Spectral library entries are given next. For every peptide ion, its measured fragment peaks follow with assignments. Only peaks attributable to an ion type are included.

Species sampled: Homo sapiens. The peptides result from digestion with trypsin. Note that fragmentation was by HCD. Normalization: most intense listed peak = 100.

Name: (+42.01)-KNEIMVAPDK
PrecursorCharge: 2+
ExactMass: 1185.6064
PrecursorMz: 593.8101
mz_values: [129.102,130.086,147.113,171.113,262.142,285.156,359.192,430.228,499.290,527.281,660.336]
intensity_values: [33,21,49,22,18,7,100,46,10,14,31]
label: ["y1-H2O","y1-NH3","y1","b1","y2","b2","y3","y4","a4","b4","y6"]
Confidence in the match: confident

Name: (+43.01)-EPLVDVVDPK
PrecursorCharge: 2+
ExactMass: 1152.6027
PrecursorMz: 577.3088
mz_values: [129.102,130.087,145.061,147.112,173.056,183.149,211.144,215.104,226.154,244.165,270.109,310.212,314.170,328.188,359.192,383.193,425.237,429.196,458.264,491.284,524.306,557.332,623.374,672.354,771.423,884.504,981.562]
intensity_values: [10,2,7,9,11,18,18,1,9,100,8,8,3,2,7,2,18,1,3,12,9,9,5,34,44,17,11]
label: ["y1-H2O","y1-NH3","a1","y1","b1","internal PL-CO","internal PL","internal VD","y2-H2O","y2","b2","internal PLV","internal VDV","internal LVD","y3","b3","internal PLVD","internal DVVD","y4","y9²⁺","internal PLVDV","y5","internal PLVDVV","y6","y7","y8","y9"]
Confidence in the match: confident

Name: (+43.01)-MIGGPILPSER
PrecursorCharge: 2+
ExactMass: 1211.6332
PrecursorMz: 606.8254
mz_values: [147.059,175.119,183.149,211.145,212.103,260.143,288.138,325.187,345.160,402.181,471.220,488.247,601.331,612.319,714.416,811.469,868.491,908.492,925.513,1038.596,1039.599]
intensity_values: [8,9,3,2,2,100,9,3,5,3,7,22,8,1,2,13,8,1,62,5,6]
label: ["a1","y1","internal PI-CO","internal PI","internal GGP","a2","b2","internal IGGP","b3","b4","y4-NH3","y4","y5","b6","y6","y7","y8","y9-NH3","y9","y10","y10+i"]
Confidence in the match: confident

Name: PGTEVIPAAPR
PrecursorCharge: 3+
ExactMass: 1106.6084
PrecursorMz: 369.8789
mz_values: [141.104,155.083,158.094,159.078,169.099,175.121,201.126,228.137,229.121,231.100,238.121,240.137,255.148,256.131,256.155,270.110,272.175,288.122,312.158,326.185,330.169,337.190,343.212,357.181,367.165,385.176,387.189,414.250,456.250,466.234,484.245,494.277,511.304,569.339,579.320,597.330]
intensity_values: [6,6,1,1,8,6,1,1,2,3,9,3,18,9,33,2,7,1,1,5,3,1,14,4,15,39,2,39,16,14,30,4,100,2,1,2]
label: ["internal PA-CO","b2","y1-NH3","internal GT","internal PA","y1","internal EV-CO","a3","internal EV","internal TE","b3-H2O","internal PAA","y2-NH3","b3","y5²⁺","internal GTE-H2O","y2","internal GTE","internal TEV-H2O","y3-NH3","internal TEV","internal PAAP","y3","a4","b4-H2O","b4","internal GTEV","y4","a5","b5-H2O","b5","y5-NH3","y5","a6","b6-H2O","b6"]
Confidence in the match: confident